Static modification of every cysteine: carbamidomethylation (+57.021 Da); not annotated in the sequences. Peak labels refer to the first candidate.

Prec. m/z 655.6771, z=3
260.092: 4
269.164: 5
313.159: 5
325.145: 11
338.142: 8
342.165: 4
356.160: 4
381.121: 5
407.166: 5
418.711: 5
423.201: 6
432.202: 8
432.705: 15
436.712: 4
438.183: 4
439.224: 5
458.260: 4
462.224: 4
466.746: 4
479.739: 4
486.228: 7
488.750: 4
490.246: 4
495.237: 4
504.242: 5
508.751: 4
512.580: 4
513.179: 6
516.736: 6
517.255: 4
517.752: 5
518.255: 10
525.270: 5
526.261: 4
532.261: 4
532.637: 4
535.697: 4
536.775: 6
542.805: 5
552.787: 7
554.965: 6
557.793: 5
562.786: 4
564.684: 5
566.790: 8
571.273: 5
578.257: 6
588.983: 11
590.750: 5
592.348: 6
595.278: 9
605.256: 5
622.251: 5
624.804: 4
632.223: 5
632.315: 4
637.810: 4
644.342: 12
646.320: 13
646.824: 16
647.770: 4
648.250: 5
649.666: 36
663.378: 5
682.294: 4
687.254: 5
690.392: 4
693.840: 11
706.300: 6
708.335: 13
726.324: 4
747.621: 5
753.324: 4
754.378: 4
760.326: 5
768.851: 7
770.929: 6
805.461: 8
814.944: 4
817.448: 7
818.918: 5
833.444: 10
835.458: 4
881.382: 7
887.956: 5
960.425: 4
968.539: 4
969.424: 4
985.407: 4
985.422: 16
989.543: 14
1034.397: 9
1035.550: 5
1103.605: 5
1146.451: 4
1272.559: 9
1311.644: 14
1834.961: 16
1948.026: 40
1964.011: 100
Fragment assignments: y8 = 833.44; y10 +GV = 989.54; y15++ = 770.93; y17+++ +HS = 588.98; b3 +EAH = 338.14; b8++ = 432.20; b9++ +L = 488.75; b10++ +G = 517.26; b11++ +V = 566.79; y11-H2O++ = 542.81; b4-H2O = 407.17; b7-H2O = 708.34; b8-H2O++ = 423.20; b9-H2O++ = 479.74; b14-H2O++ = 693.84; parent-H2O+++ = 649.67; b10++ 13C = 517.75
Best match: EAHSSLTHLGVSANMVAIK (prob. 0.90)
Modifications: none
Formula: C84H141N25O27S
Theoretical neutral mass: 1964.0149 Da
Precursor mass error: -2.8 ppm
Explained intensity: 20%
Bond coverage: 7 of 18
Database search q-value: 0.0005
From protein: Acetylornithine deacetylase (CCNA_03746, A0A0H3CFT4)
Taxon: Caulobacter vibrioides
Order not shown by the fragments: E1-A2, S5-H8, S12-K19

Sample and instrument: Source species: Caulobacter vibrioides NA1000. enzyme=trypsin. What were the spectra measured on? timsTOF Pro.